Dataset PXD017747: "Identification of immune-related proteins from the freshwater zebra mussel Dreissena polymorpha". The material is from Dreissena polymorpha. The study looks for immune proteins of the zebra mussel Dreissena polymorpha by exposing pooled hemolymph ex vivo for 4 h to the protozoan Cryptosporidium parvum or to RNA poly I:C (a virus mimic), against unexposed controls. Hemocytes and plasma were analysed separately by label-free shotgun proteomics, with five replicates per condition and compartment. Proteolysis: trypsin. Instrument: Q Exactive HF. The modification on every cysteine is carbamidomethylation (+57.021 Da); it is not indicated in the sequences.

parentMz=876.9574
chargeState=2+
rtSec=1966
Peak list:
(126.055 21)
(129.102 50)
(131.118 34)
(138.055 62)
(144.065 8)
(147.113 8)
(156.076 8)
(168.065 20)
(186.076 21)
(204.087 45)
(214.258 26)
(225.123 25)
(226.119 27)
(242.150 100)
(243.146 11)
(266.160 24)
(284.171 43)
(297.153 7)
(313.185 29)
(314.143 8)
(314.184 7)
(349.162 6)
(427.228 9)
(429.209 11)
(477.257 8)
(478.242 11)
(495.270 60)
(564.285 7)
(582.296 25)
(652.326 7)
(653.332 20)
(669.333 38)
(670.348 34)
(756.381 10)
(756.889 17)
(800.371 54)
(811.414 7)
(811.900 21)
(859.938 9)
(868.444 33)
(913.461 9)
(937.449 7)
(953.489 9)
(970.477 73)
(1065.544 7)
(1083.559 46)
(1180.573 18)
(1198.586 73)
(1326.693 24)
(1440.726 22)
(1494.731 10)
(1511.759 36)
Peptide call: IQANKDLGIMSSPNHK, 0.99
Molecular formula: C74H125N23O24S; Calculated mass: 1751.8989 Da; Bond coverage: 13 of 15; Organism: Dreissena polymorpha; Neutral mass: 1751.900 Da
Peak assignments:
- y1, 147.113
- y2, 284.171
- y4, 495.270
- y5, 582.296
- y6, 669.333
- y7, 800.371
- y8, 913.461
- y9, 970.477
- y10, 1083.559
- y11, 1198.586
- y12, 1326.693
- y13, 1440.726
- y14, 1511.759
- y14^2+, 756.381
- b2, 242.150
- b3, 313.185
- b4, 427.228
- b6, 670.348
- y1-18, 129.102
- y2-18, 266.160
- y4-18, 477.257
- y4-17, 478.242
- y5-18, 564.285
- y10-18, 1065.544
- y11-18, 1180.573
- y14-17, 1494.731
- y15-18^2+, 811.414
- y15-17^2+, 811.900
- b2-17, 225.123
- b6-17, 653.332
- prec-17^2+, 868.444
- int NK, 243.146
- int QAN, 314.143
- int ANK, 314.184
- int PNH, 349.162
- int ANKD, 429.209
- y14^2+ M+1, 756.889